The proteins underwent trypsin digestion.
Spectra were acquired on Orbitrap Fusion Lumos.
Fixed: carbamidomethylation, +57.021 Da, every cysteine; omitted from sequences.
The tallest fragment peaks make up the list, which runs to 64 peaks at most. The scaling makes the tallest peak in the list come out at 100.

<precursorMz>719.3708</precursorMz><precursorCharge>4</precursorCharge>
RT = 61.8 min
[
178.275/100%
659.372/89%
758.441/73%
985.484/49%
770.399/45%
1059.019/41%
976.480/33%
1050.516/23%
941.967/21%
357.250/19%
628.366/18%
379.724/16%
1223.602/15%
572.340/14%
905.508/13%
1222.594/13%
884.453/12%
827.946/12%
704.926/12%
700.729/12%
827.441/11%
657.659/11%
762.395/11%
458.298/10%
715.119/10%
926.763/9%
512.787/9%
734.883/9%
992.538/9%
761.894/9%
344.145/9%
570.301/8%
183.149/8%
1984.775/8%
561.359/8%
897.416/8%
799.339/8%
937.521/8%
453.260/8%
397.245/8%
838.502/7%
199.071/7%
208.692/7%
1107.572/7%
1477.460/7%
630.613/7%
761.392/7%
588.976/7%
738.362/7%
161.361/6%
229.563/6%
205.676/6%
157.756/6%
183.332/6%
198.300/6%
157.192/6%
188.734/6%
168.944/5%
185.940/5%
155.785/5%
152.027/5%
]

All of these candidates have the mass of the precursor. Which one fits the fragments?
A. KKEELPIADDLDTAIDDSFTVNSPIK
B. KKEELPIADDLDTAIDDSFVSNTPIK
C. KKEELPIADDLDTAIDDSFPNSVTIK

Result: B, KKEELPIADDLDTAIDDSFVSNTPIK. Count the b and y ions that match: 18 for A, 21 for B and 17 for C.

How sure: 0.99
Peak identities:
| m/z | ion |
|---|---|
| 659.372 | y6 |
| 758.441 | y7 |
| 985.484 | b18^2 |
| 770.399 | b14^2 |
| 1059.019 | b19^2 |
| 976.480 | b18-18^2 |
| 941.967 | b17^2 |
| 357.250 | y3 |
| 628.366 | b5 |
| 379.724 | y7^2 |
| 1223.602 | y11+i |
| 572.340 | y5 |
| 905.508 | y8 |
| 1222.594 | y11 |
| 884.453 | b16^2 |
| 762.395 | b14-18^2+2i |
| 458.298 | y4 |
| 715.119 | p-17^4 |
| 512.787 | b9^2 |
| 734.883 | b13^2 |
| 992.538 | y9 |
| 761.894 | b14-18^2+i |
| 344.145 | internal DDL |
| 570.301 | b10^2 |
| 453.260 | y8^2 |
| 838.502 | b7 |
| 1107.572 | y10 |
| 761.392 | b14-18^2 |